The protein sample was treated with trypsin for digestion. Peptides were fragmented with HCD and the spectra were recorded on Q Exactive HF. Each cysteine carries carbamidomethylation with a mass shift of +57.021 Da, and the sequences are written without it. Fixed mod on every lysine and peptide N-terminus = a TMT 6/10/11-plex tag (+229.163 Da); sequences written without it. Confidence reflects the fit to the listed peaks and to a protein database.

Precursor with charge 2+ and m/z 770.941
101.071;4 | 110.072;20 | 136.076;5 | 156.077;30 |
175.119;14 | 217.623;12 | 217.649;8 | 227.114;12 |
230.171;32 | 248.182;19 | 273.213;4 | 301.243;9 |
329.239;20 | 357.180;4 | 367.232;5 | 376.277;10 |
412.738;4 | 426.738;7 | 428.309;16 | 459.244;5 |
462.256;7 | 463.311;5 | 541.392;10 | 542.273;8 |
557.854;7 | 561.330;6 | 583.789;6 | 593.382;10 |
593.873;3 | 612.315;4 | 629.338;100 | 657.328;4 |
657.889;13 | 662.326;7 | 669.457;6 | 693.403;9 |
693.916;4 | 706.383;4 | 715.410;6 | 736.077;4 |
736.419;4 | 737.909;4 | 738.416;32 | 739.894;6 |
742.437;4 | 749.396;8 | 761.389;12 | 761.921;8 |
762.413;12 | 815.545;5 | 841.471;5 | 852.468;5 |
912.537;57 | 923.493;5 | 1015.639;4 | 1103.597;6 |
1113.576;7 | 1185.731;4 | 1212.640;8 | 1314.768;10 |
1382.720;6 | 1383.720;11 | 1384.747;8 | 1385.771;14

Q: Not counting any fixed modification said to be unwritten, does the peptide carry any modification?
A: No modifications to list.

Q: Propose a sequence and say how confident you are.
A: VVLQQDPQQTR
Estimated confidence: 0.98

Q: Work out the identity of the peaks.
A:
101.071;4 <immonium Q> | 110.072;20 <?> | 136.076;5 <?> | 156.077;30 <?> |
175.119;14 <y1> | 217.623;12 <?> | 217.649;8 <?> | 227.114;12 <?> |
230.171;32 <tag ion> | 248.182;19 <?> | 273.213;4 <?> | 301.243;9 <a1> |
329.239;20 <b1> | 357.180;4 <?> | 367.232;5 <?> | 376.277;10 <?> |
412.738;4 <?> | 426.738;7 <?> | 428.309;16 <b2> | 459.244;5 <?> |
462.256;7 <?> | 463.311;5 <?> | 541.392;10 <b3> | 542.273;8 <?> |
557.854;7 <?> | 561.330;6 <?> | 583.789;6 <?> | 593.382;10 <?> |
593.873;3 <?> | 612.315;4 <y5-17> | 629.338;100 <y5> | 657.328;4 <?> |
657.889;13 <?> | 662.326;7 <?> | 669.457;6 <b4> | 693.403;9 <?> |
693.916;4 <?> | 706.383;4 <?> | 715.410;6 <?> | 736.077;4 <?> |
736.419;4 <?> | 737.909;4 <?> | 738.416;32 <?> | 739.894;6 <?> |
742.437;4 <?> | 749.396;8 <?> | 761.389;12 <?> | 761.921;8 <?> |
762.413;12 <?> | 815.545;5 <?> | 841.471;5 <?> | 852.468;5 <?> |
912.537;57 <b6> | 923.493;5 <?> | 1015.639;4 <?> | 1103.597;6 <?> |
1113.576;7 <y9> | 1185.731;4 <?> | 1212.640;8 <y10> | 1314.768;10 <?> |
1382.720;6 <?> | 1383.720;11 <?> | 1384.747;8 <?> | 1385.771;14 <?>

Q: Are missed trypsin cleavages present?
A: Zero.

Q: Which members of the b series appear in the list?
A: b1, b2, b3, b4 and b6.